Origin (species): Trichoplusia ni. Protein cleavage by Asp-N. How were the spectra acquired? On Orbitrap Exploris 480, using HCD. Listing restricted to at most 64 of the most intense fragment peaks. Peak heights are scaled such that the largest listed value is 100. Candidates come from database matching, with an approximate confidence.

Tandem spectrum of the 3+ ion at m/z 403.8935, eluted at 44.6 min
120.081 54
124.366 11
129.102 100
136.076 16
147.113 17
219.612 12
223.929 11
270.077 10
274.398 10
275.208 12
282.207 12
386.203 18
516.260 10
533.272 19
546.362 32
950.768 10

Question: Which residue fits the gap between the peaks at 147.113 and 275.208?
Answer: Gap 128.095: lysine (K), residue mass 128.095.

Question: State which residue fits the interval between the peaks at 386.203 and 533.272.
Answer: For a gap of 147.069, the match is phenylalanine (F), with residue mass 147.068.

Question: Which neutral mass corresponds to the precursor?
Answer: Subtract 1.00728 from the m/z and multiply the result by 3: 1208.659 Da.

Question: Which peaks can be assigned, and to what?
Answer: 147.113 (y1+); 275.208 (y2+); 546.362 (y5+); 386.203 (b4+); 533.272 (b5+); 129.102 (y1-H2O+); 120.081 (immonium F)

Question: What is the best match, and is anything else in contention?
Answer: DKAAFMGTLKK
Chance of being right: 99%

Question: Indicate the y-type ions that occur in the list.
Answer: y1, y2 and y5.

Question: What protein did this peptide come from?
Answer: 60S ribosomal protein L3 (LOC113506956, A0A7E5WYP5), residues 384 to 394.

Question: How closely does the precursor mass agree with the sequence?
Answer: The deviation from the calculated m/z of 403.8935 is 0.0 ppm.